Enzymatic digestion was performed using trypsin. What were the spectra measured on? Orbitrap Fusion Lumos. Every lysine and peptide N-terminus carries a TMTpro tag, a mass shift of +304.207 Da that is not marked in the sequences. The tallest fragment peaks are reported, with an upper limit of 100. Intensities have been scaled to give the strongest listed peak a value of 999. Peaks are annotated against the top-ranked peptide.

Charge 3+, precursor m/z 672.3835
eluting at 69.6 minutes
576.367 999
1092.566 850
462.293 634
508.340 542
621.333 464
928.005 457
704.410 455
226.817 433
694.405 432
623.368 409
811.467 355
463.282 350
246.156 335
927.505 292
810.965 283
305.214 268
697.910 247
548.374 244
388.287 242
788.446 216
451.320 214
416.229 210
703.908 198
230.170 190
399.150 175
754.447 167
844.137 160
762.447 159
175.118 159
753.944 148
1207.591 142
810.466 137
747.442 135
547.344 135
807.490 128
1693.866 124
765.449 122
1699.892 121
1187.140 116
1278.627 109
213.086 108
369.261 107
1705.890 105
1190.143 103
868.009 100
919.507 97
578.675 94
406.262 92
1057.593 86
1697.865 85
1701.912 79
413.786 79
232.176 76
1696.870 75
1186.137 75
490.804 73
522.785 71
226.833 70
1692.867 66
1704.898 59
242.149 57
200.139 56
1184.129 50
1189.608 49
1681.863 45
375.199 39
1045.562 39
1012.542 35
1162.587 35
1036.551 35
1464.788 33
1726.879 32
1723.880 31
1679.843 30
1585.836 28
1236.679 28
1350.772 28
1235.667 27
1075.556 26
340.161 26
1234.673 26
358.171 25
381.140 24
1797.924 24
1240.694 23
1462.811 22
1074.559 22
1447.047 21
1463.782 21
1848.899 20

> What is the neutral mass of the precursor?
A neutral mass of 2014.129 Da follows from (m/z − 1.00728) × 3.

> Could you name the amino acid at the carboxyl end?
Residue: arginine (R).

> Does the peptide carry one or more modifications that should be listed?
Yes - deamidation on N3.

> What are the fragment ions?
y1 (175.118), y2 (246.156), y3 (375.199), y5 (621.333), y10 (1092.566), y11 (1207.591), y12 (1278.627), b1^2 (369.261), b3^2 (462.293), b4^2 (490.804), b5^2 (547.344), b8^2 (697.910), b9^2 (747.442), y3-NH3 (358.171), y10-H2O (1074.559), cleaved tag (305.214), y10-H2O M+1 (1075.556)

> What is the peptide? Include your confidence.
KAN(deam)GLVSDVFEAR 99%